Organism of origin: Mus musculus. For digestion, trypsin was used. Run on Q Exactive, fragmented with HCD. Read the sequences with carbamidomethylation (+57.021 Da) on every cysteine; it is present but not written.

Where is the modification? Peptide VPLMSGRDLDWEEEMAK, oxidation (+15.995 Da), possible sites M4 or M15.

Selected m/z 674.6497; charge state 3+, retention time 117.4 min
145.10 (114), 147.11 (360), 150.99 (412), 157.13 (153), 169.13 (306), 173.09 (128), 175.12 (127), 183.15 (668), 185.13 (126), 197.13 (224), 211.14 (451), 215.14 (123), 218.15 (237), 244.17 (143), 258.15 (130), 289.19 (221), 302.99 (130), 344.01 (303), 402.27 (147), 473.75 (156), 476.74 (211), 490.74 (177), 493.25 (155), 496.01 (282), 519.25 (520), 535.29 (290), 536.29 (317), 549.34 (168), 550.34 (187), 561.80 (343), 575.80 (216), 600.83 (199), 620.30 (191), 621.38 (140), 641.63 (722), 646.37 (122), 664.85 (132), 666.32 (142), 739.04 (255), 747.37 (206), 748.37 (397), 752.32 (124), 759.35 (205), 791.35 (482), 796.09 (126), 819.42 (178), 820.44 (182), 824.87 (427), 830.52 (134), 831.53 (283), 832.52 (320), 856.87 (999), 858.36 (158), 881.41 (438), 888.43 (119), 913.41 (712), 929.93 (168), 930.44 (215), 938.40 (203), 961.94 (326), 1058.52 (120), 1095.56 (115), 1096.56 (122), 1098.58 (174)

VPLMSGRDLDWEEEM[Oxidation]AK, with M15 as the site. ion(s): y6+ at 752.32, y13++ at 791.35 and y7+ at 938.40 | fits: M15 | does not fit: M4.

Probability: 0.99
Labelled peaks: 147.11 [y1+ +K], 218.15 [y2+ +A], 752.32 [y6+], 938.40 [y7+ +W], 791.35 [y13++], 856.87 [y14++ +M], 913.41 [y15++ +L], 961.94 [y16++ +P], 641.63 [y16+++], 197.13 [b2+ +VP], 759.35 [y13-CH4SO++], 824.87 [y14-CH4SO++], 881.41 [y15-CH4SO++], 929.93 [y16-CH4SO++], 169.13 [a2+], 930.44 [y16-CH4SO++ iso1]